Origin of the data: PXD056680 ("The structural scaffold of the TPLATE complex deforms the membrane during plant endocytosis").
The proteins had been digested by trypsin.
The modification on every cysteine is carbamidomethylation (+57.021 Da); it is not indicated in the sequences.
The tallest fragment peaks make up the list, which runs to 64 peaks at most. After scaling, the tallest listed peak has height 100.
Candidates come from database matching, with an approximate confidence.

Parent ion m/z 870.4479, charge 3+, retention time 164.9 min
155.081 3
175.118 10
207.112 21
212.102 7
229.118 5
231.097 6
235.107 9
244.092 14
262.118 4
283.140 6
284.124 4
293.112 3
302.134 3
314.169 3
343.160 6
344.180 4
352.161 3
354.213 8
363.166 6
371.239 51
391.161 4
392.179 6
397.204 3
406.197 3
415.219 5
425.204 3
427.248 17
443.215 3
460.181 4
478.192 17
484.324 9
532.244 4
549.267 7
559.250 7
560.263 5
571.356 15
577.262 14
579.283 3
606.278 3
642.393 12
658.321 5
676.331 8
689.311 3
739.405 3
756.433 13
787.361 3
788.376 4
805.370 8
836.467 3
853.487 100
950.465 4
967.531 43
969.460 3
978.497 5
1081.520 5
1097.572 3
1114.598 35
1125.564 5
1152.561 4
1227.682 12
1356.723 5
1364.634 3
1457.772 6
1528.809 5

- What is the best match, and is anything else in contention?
  SFQDVVEYLATELFNPNASIPVR 99%

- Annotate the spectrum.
  175.118: y1 +R
371.239: y3 +PV
484.324: y4 +I
571.356: y5 +S
642.393: y6 +A
756.433: y7 +N
853.487: y8 +P
427.248: y8++
967.531: y9 +N
1114.598: y10 +F
1227.682: y11 +L
1356.723: y12 +E
1457.772: y13 +T
1528.809: y14 +A
235.107: b2 +SF
363.166: b3 +Q
478.192: b4 +D
577.262: b5 +V
676.331: b6 +V
805.370: b7 +E
1081.520: b9 +YL
1152.561: b10 +A
354.213: y3-NH3
739.405: y7-NH3
836.467: y8-NH3
1097.572: y10-NH3
460.181: b4-H2O
559.250: b5-H2O
658.321: b6-H2O
787.361: b7-H2O
1364.634: b12-H2O
207.112: a2
549.267: a5
212.102: internal NP
229.118: internal VE
231.097: internal TE
244.092: internal QD
262.118: internal FN
283.140: internal PNA
284.124: internal ATE-H2O
293.112: internal EY
302.134: internal ATE
314.169: internal DVV
343.160: internal QDV
344.180: internal TEL
391.161: internal FQD
392.179: internal VEY
406.197: internal EYL
415.219: internal LATE
443.215: internal DVVE

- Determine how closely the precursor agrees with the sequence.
  Error in ppm: +1.7 (calculated m/z 870.4464).

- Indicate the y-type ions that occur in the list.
  y1, y3, y4, y5, y6, y7, y8, y9, y10, y11, y12, y13 and y14.